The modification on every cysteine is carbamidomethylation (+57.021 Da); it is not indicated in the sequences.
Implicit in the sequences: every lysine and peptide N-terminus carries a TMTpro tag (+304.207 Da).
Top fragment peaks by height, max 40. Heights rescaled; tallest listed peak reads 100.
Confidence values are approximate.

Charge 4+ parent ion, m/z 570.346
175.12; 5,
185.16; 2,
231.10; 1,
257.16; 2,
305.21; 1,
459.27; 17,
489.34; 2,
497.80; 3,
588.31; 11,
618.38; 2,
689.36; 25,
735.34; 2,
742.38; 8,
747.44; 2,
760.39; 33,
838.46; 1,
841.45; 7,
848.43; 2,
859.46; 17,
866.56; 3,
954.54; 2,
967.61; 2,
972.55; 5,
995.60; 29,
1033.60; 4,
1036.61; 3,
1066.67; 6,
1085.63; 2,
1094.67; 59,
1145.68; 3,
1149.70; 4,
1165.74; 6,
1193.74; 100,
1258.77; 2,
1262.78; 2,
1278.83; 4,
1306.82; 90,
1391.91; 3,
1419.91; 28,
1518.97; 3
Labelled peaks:
m/z 175.12: y1
m/z 459.27: y4
m/z 588.31: y5
m/z 689.36: y6
m/z 760.39: y7
m/z 859.46: y8
m/z 972.55: y9
m/z 1085.63: y10
m/z 866.56: b2
m/z 995.60: b3
m/z 1094.67: b4
m/z 1193.74: b5
m/z 1306.82: b6
m/z 1419.91: b7
m/z 1518.97: b8
m/z 257.16: y2-NH3
m/z 742.38: y7-H2O
m/z 841.45: y8-H2O
m/z 954.54: y9-H2O
m/z 967.61: a3
m/z 1066.67: a4
m/z 1165.74: a5
m/z 1278.83: a6
m/z 1391.91: a7
m/z 231.10: TE internal
m/z 305.21: whole tag
Best candidate: EKEVVLLVATEGQVR
Conf.: very high
Elemental formula: C89[13C]14H178N22[15N]4O30; Calculated monoisotopic mass: 2277.3553 Da; Matched intensity: 94%; Bonds covered: 11 of 14; Neutral mass: 2277.355 Da

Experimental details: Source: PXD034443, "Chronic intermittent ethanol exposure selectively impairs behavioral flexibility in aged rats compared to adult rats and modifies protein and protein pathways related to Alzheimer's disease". Sample organism: Rattus norvegicus. Sample details: material: hippocampus; time: aged (70 weeks old at start); tmt mix: ethanol gavage and water gavage rats; fraction: 3. Cleavage enzyme: trypsin. These spectra were measured on Q Exactive HF.